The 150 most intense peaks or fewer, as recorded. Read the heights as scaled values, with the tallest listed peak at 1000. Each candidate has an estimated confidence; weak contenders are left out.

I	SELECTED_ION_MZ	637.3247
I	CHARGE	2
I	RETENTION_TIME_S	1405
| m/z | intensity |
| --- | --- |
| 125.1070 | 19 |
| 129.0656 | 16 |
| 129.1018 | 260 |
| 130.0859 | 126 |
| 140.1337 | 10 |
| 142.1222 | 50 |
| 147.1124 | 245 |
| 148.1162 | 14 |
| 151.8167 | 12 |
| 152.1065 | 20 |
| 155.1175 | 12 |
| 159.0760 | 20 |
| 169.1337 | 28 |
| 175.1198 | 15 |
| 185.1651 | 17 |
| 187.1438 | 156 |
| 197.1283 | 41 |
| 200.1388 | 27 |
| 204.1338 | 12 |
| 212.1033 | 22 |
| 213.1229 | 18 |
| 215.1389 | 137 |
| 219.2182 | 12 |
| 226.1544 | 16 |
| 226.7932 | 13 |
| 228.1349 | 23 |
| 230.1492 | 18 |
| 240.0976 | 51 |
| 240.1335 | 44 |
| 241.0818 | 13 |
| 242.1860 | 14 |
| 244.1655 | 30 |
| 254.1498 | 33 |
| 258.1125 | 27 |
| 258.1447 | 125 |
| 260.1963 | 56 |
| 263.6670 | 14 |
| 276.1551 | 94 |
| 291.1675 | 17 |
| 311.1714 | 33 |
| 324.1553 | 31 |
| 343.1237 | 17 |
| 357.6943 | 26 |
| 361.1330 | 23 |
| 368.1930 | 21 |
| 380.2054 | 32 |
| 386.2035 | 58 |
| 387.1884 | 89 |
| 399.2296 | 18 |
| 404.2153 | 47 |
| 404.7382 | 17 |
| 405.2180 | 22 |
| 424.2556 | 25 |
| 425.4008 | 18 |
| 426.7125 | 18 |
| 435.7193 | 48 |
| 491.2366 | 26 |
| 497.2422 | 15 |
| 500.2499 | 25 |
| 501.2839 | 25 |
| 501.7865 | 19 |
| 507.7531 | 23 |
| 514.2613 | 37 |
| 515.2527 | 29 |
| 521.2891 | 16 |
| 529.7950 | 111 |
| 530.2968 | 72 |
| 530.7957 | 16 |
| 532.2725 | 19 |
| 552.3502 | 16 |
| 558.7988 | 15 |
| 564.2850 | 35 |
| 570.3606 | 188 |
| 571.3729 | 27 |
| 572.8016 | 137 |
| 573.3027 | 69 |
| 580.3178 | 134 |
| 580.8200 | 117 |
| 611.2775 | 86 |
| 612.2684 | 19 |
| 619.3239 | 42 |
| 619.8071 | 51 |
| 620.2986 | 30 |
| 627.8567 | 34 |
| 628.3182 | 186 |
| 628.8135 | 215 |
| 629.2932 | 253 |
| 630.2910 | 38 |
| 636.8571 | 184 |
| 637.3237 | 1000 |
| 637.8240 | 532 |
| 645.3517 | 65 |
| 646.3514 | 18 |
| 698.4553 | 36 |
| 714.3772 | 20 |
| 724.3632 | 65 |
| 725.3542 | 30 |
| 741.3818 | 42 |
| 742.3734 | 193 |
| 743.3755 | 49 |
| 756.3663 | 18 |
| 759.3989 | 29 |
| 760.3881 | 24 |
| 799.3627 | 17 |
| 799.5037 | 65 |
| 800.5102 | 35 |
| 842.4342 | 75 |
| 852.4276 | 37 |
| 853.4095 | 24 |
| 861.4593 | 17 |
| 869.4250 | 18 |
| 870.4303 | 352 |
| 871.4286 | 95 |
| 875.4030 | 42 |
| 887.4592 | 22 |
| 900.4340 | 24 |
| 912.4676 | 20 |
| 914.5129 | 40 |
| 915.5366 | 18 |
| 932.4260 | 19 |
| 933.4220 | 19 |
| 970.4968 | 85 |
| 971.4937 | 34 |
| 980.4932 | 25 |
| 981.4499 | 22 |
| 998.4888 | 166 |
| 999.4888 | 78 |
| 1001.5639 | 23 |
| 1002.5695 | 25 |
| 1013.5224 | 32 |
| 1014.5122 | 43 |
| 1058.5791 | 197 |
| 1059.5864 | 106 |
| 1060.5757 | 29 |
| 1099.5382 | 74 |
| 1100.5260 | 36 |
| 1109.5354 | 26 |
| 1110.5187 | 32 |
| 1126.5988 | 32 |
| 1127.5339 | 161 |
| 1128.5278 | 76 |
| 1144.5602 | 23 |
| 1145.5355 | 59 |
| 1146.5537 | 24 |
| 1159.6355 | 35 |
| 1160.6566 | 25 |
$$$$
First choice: RVEEDIQQQ[Deamidated]K
Estimated probability: 0.99
Mods: deamidation on Q9; Theoretical neutral mass: 1272.6310 Da; Precursor mass error: +3.0 ppm; Explained intensity: 57%; Backbone bonds with an ion: 6 of 9; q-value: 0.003; Neutral mass: 1272.635 Da; Residues whose order the peaks leave open: R1-E4
Peak labels: 147.1124: y1+, 276.1551: y2+, 404.2153: y3+, 532.2725: y4+, 645.3517: y5+, 760.3881: y6+, 514.2613: b4+, 629.2932: b5+, 742.3734: b6+, 870.4303: b7+, 435.7193: b7++, 998.4888: b8+, 1127.5339: b9+, 129.1018: y1-H2O+, 130.0859: y1-NH3+, 258.1447: y2-H2O+, 386.2035: y3-H2O+, 387.1884: y3-NH3+, 368.1930: b3-NH3+, 611.2775: b5-H2O+, 612.2684: b5-NH3+, 724.3632: b6-H2O+, 852.4276: b7-H2O+, 853.4095: b7-NH3+, 426.7125: b7-H2O++, 491.2366: b8-NH3++, 714.3772: a6+, 842.4342: a7+, 970.4968: a8+, 1099.5382: a9+, 628.3182: p-H2O++, 628.8135: p-NH3++, 637.3237: p++, 148.1162: y1+ 13C, 405.2180: y3+ 13C, 630.2910: b5+ 13C, 637.8240: p++ 13C, 646.3514: y5+ 13C, 743.3755: b6+ 13C, 871.4286: b7+ 13C, 971.4937: a8+ 13C, 999.4888: b8+ 13C, 1128.5278: b9+ 13C

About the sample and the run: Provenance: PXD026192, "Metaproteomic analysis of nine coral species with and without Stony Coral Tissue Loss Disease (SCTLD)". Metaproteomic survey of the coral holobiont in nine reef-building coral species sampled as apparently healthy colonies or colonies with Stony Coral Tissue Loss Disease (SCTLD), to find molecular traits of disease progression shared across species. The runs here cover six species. Proteins were proteolysed with trypsin. MS/MS acquired on Orbitrap Fusion Lumos.